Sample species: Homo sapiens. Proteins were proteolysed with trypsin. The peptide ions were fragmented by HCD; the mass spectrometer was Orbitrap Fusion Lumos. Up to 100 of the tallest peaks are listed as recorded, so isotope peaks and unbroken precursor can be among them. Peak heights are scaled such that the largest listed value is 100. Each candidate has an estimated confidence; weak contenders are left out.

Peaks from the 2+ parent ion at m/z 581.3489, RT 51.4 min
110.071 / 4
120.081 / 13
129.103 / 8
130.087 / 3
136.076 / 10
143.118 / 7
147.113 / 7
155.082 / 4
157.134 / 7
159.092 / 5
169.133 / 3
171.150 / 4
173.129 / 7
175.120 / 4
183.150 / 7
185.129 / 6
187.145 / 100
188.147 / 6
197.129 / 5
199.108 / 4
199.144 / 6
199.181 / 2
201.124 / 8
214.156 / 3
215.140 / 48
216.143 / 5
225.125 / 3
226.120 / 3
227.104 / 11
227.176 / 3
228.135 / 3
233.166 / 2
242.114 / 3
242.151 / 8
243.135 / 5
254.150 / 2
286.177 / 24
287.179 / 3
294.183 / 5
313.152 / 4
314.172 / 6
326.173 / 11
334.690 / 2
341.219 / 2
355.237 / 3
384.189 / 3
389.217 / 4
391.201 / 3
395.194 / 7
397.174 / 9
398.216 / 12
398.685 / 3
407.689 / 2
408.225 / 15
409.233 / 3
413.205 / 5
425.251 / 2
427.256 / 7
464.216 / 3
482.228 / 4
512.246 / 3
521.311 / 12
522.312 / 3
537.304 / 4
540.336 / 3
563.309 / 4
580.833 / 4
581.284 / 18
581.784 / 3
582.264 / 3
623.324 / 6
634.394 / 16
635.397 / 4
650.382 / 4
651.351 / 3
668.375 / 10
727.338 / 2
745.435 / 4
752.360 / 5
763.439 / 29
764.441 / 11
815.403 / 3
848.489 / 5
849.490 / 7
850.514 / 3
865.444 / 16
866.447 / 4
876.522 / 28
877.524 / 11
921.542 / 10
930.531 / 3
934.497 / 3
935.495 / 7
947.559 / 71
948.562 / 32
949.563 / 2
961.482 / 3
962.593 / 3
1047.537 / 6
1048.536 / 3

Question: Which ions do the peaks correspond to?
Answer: 120.081 imm(F), 129.103 y1-H2O+, 130.087 y1-NH3+, 147.113 y1+, 157.134 int(LA-CO), 185.129 int(LA), 187.145 a2+, 188.147 a2+ 13C, 197.129 b2-H2O+, 199.181 int(II-CO), 215.140 b2+, 216.143 b2+ 13C, 225.125 int(LE-H2O), 227.176 int(II), 228.135 int(IN), 243.135 int(LE), 286.177 b3+, 287.179 b3+ 13C, 294.183 y2+, 314.172 int(ALE), 341.219 int(IIN), 391.201 y3-NH3+, 408.225 y3+, 409.233 y3+ 13C, 427.256 int(LALE), 521.311 y4+, 522.312 y4+ 13C, 634.394 y5+, 635.397 y5+ 13C, 763.439 y6+, 764.441 y6+ 13C, 850.514 b8-H2O+, 876.522 y7+, 877.524 y7+ 13C, 930.531 y8-NH3+, 947.559 y8+, 948.562 y8+ 13C, 949.563 y8+ 13C2

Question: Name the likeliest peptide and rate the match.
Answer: TLALEIINFK
Chance of being right: 0.99